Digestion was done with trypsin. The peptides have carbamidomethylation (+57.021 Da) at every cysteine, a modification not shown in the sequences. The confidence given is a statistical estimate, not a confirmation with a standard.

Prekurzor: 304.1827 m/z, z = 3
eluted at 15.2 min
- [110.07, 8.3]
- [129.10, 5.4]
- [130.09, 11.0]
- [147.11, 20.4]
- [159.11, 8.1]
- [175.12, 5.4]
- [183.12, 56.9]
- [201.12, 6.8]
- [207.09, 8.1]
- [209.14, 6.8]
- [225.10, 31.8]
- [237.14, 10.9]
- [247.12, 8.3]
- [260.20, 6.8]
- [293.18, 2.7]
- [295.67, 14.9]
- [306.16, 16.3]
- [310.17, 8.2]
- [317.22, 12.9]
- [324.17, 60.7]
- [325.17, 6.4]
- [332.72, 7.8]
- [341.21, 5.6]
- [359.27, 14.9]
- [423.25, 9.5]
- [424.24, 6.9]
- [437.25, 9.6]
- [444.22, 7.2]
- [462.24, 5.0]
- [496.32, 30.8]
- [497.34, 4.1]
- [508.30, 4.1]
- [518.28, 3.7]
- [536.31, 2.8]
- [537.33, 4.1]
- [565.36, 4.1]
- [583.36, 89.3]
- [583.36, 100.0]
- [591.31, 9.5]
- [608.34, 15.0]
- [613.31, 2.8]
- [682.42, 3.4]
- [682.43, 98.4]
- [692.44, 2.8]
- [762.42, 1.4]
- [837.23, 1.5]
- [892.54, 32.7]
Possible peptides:
#1 EVVSHVIK | 0.99
Formula: C41H71N11O12
Calculated mass: 909.5284 Da
Matched intensity: 27%
Backbone bonds with an ion: 6 of 7
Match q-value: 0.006
Matched peaks: 110.07: imm. H; 129.10: y1-H2O; 147.11: y1; 201.12: a2; 260.20: y2; 310.17: b3-H2O; 332.72: y6-H2O++; 359.27: y3; 437.25: internal SHVI; 496.32: y4; 565.36: y5-H2O; 583.36: y5; 682.42: y6